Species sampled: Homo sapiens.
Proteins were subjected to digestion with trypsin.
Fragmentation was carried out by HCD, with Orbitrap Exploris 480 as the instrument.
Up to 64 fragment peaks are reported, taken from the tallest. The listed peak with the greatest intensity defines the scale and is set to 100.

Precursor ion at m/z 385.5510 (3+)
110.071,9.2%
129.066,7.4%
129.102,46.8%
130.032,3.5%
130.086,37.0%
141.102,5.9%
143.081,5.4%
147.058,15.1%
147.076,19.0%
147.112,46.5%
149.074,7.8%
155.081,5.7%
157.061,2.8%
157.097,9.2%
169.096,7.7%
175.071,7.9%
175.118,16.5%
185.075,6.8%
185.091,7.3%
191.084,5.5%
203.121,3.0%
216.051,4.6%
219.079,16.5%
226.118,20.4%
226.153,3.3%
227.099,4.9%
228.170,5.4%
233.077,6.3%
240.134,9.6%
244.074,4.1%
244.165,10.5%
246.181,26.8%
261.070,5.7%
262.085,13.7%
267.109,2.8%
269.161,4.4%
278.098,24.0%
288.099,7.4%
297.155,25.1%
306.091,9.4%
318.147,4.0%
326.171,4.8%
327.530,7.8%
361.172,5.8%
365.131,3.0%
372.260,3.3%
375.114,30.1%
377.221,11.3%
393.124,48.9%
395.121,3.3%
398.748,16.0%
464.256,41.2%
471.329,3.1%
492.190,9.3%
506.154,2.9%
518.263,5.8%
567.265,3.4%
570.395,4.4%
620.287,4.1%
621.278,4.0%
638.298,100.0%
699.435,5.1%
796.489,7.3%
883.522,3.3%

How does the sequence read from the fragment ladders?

The neutral mass is 1153.631 Da for the 3+ precursor at m/z 385.5510.

Stepping through the y ions from the C-terminus, beginning from water plus a proton (19.018):
y1 147.112: +128.094 = K
y2 244.165: +97.053 = P
y3 372.260: +128.095 = K
y4 471.329: +99.069 = V
y5 570.395: +99.066 = V
y6 699.435: +129.040 = E
y7 796.489: +97.054 = P
y8 883.522: +87.033 = S
Last y ion to MH+: 271.12 = a gap that fits D + R (order open)

Together the steps give <271.12>SPEVVKPK, with each open stretch written as its mass.

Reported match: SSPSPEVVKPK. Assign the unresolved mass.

Gap 271.12 -> SSP (271.117)
Total: 1153.634 Da calculated, 1153.631 Da from the precursor.

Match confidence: confident
Assigned peaks: y1-H2O+ 129.102; y1+ 147.112; y1-NH3+ 130.086; a2+ 147.076; y7++ 398.748; y2+ 244.165; b2+ 175.071; y9+++ 327.530; y7+ 796.489; y6+ 699.435; int PEV 326.171; y5+ 570.395; y8+ 883.522; y3+ 372.260; y2-H2O+ 226.153; y4+ 471.329; b2-H2O+ 157.061